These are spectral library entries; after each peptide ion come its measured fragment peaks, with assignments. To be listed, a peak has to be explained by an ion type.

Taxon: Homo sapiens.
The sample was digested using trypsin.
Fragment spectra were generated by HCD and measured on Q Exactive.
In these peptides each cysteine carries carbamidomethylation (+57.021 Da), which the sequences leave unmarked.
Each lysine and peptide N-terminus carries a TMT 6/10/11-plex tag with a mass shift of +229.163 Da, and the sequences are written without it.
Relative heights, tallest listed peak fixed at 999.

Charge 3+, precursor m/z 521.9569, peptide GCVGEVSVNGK
(159.076 : 17) "GE-CO internal"; (159.113 : 162) "VS-CO internal"; (169.097 : 51) "VS-H2O internal"; (187.071 : 127) "GE internal"; (187.108 : 66) "VS internal"; (230.170 : 307) "whole tag"; (287.192 : 37) "b1"; (376.275 : 142) "y1"; (419.227 : 85) "a2"; (433.297 : 434) "y2";
(447.222 : 293) "b2"; (518.295 : 142) "a3"; (530.313 : 180) "y3-NH3"; (546.291 : 254) "b3"; (547.339 : 729) "y3"; (575.320 : 15) "a4"; (603.312 : 399) "b4"; (629.383 : 39) "y4-NH3"; (646.406 : 103) "y4"; (704.359 : 274) "a5";
(716.413 : 65) "y5-NH3"; (732.354 : 999) "b5"; (733.439 : 145) "y5"; (803.430 : 70) "a6"; (831.420 : 104) "b6"; (900.443 : 234) "b7-H2O"; (918.456 : 102) "b7"
Confidence: 99%

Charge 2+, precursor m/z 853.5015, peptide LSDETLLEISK
(230.170 : 999) "whole tag"; (243.134 : 30) "LE internal"; (315.260 : 235) "a1"; (343.255 : 282) "b1"; (376.276 : 287) "y1"; (402.292 : 35) "a2"; (430.287 : 103) "b2"; (433.157 : 26) "SDET internal"; (463.308 : 433) "y2"; (527.304 : 26) "b3-H2O";
(545.314 : 566) "b3"; (576.393 : 298) "y3"; (646.362 : 68) "a4"; (674.356 : 234) "b4"; (687.427 : 32) "y4-H2O"; (705.435 : 230) "y4"; (747.409 : 56) "a5"; (757.393 : 63) "b5-H2O"; (775.404 : 306) "b5"; (818.520 : 205) "y5";
(844.505 : 100) "parent-H2O²⁺"; (860.494 : 120) "a6"; (870.478 : 63) "b6-H2O"; (888.489 : 375) "b6"; (931.604 : 100) "y6"; (973.576 : 37) "a7"; (1001.573 : 289) "b7"; (1032.651 : 99) "y7"; (1102.623 : 41) "a8"; (1112.604 : 27) "b8-H2O";
(1130.615 : 441) "b8"; (1143.681 : 25) "y8-H2O"; (1161.694 : 160) "y8"; (1243.698 : 134) "b9"; (1276.720 : 50) "y9"; (1330.734 : 50) "b10"; (1363.755 : 145) "y10"
Confidence: 99%

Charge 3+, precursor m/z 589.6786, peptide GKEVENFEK
(230.170 : 999) "whole tag"; (376.275 : 502) "y1"; (387.249 : 463) "b3²⁺"; (436.785 : 131) "b4²⁺"; (487.307 : 186) "y2-H2O"; (501.305 : 190) "b5²⁺"; (505.318 : 186) "y2"; (558.326 : 259) "b6²⁺"; (584.004 : 198) "parent-NH3³⁺"; (631.861 : 93) "b7²⁺";
(652.389 : 135) "y3"; (696.381 : 94) "b8²⁺"; (766.430 : 177) "y4"; (773.492 : 78) "b3"; (895.474 : 132) "y5"; (994.539 : 103) "y6"; (1115.645 : 95) "b6"
Confidence: 99%

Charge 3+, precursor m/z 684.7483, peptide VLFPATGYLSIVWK
(120.081 : 22) "imm F"; (136.076 : 725) "imm Y"; (159.092 : 33) "imm W"; (173.129 : 31) "LS-CO internal"; (183.113 : 15) "LS-H2O internal"; (193.097 : 84) "GY-CO internal"; (201.124 : 47) "LS internal"; (221.092 : 21) "GY internal"; (230.170 : 394) "whole tag"; (301.244 : 40) "a1";
(329.239 : 111) "b1"; (331.215 : 23) "y3²⁺"; (376.276 : 646) "y1"; (379.245 : 30) "y4-NH3²⁺"; (442.323 : 372) "b2"; (545.328 : 25) "y2-NH3"; (561.396 : 39) "a3"; (562.356 : 928) "y2"; (589.392 : 999) "b3"; (661.424 : 550) "y3";
(757.484 : 263) "b5"; (774.506 : 93) "y4"; (858.526 : 158) "b6"; (861.542 : 150) "y5"; (897.542 : 119) "b7-H2O"; (915.552 : 638) "b7"; (1050.615 : 39) "a8"; (1078.613 : 156) "b8"; (1260.717 : 74) "b10-H2O"; (1261.720 : 85) "b10-H2O M+1"
Confidence: 99%

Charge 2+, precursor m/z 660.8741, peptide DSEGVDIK
(230.170 : 884) "whole tag"; (345.197 : 323) "b1"; (376.275 : 924) "y1"; (404.234 : 105) "a2"; (432.229 : 170) "b2"; (489.360 : 782) "y2"; (533.278 : 96) "a3"; (561.272 : 237) "b3"; (604.387 : 173) "y3"; (618.293 : 221) "b4";
(651.868 : 84) "parent-H2O²⁺"; (689.363 : 159) "a5"; (703.452 : 50) "y4"; (717.362 : 161) "b5"; (760.474 : 205) "y5"; (814.381 : 29) "b6-H2O"; (832.388 : 999) "b6"; (889.517 : 35) "y6"; (945.472 : 146) "b7"; (958.539 : 28) "y7-H2O";
(976.551 : 217) "y7"
Confidence: 99%

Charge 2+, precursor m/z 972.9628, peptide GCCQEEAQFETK
(230.170 : 999) "whole tag"; (287.191 : 136) "b1"; (376.276 : 410) "y1"; (419.226 : 81) "a2"; (447.223 : 144) "b2"; (477.323 : 460) "y2"; (579.258 : 271) "a3"; (606.365 : 250) "y3"; (607.253 : 266) "b3"; (707.314 : 276) "a4";
(735.310 : 260) "b4"; (753.433 : 322) "y4"; (836.359 : 276) "a5"; (864.353 : 395) "b5"; (864.469 : 72) "y5-NH3"; (881.486 : 85) "y5"; (952.529 : 267) "y6"; (963.961 : 233) "parent-H2O²⁺"; (964.451 : 325) "parent-NH3²⁺"; (965.401 : 320) "a6";
(993.395 : 522) "b6"; (1064.427 : 499) "b7"; (1192.489 : 463) "b8"; (1210.615 : 126) "y8"; (1339.567 : 90) "b9"; (1468.594 : 105) "b10"; (1569.651 : 109) "b11"
Confidence: 99%